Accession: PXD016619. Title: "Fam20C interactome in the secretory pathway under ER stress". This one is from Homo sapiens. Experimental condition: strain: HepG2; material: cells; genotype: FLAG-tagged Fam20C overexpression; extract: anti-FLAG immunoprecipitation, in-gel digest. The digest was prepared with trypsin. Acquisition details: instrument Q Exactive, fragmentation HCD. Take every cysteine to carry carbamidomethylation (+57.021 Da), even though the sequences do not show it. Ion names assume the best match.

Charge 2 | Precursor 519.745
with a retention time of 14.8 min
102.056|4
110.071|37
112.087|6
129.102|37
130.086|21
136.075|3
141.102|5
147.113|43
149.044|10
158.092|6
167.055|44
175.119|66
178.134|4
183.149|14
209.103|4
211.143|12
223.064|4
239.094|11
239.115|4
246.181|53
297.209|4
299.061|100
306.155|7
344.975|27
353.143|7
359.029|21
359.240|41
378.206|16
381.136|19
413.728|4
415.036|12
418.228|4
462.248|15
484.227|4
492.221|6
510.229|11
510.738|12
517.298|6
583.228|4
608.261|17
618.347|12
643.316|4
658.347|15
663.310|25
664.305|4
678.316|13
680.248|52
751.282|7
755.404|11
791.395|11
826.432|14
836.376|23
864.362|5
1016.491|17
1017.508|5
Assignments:
m/z 175.119: y1+
m/z 359.240: y3+
m/z 658.347: y6+
m/z 484.227: y9++
m/z 381.136: b4+
m/z 680.248: b7+
m/z 751.282: b8+
m/z 864.362: b9+
m/z 158.092: y1-NH3+
m/z 353.143: a4+
m/z 836.376: a9+
m/z 510.738: precursor-H2O++
m/z 112.087: imm R-NH3
Proposed peptide: AGTEPSDAIR + a sodium ion in place of a proton (+21.982 Da) (site open)
Conf.: high
Species: Homo sapiens
Neutral mass: 1037.475 Da